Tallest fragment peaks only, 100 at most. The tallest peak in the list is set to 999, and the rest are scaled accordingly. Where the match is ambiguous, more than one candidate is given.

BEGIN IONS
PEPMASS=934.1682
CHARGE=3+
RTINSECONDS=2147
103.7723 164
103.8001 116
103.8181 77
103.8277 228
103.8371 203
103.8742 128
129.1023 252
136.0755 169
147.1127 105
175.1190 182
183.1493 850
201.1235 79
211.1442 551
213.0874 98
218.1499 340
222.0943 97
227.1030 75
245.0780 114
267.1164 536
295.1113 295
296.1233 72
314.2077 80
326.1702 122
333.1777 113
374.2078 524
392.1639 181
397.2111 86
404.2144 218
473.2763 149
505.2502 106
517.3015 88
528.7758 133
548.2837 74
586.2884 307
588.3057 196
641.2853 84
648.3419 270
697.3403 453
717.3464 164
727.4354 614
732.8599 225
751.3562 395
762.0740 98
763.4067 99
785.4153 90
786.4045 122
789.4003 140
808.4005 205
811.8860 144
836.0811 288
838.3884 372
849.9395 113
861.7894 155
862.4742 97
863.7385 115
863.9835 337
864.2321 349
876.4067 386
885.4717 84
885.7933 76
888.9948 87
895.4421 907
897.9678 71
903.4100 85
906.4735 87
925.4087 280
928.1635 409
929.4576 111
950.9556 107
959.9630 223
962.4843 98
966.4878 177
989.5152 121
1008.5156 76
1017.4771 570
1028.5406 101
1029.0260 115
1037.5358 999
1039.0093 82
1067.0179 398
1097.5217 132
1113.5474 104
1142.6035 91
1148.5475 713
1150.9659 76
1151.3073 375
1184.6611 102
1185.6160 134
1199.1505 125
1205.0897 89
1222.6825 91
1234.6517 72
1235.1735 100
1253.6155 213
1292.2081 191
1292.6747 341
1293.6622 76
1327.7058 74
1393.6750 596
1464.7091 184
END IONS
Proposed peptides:
1. VLSVDRDRDDNATLKLFDPLIADAK (0.90)
PTMs: none | Formula: C122H202N34O41 | Calculated monoisotopic mass: 2799.4767 Da | Mass error: +2.2 ppm | Bond coverage: 11 of 24 | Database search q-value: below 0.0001 | Species: Akkermansia muciniphila | Measured neutral mass: 2799.483 Da | Order not fixed by the main ion series: V1-D7, R8-D9, N11-K15, F17-D18, P19-L20
Annotated peaks:
y1-H2O 129.1023
y1 147.1127
y2-NH3 201.1235
y2 218.1499
DPL internal 326.1702
y3 333.1777
y4 404.2144
y5 517.3015
b9++ 528.7758
b10++ 586.2884
y7 727.4354
b7 785.4153
b15++ 849.9395
y16-H2O++ 863.9835
b16-NH3++ 897.9678
b16++ 906.4735
precursor-H2O+++ 928.1635
b18-H2O++ 1028.5406
b18-NH3++ 1029.0260
b18++ 1037.5358
b20++ 1142.6035
b21++ 1199.1505
b22++ 1234.6517
b24++ 1327.7058

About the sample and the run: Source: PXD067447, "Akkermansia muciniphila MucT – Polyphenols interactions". The sample comes from Akkermansia muciniphila ATCC BAA-835. Conditions of this sample: strain: MucT (ATCC BAA-835); material: cells; medium: basal medium; treatment: vehicle control; time: 12 h. Proteins were subjected to digestion with trypsin. Fragmentation was carried out by HCD, with Orbitrap Exploris 480 as the instrument.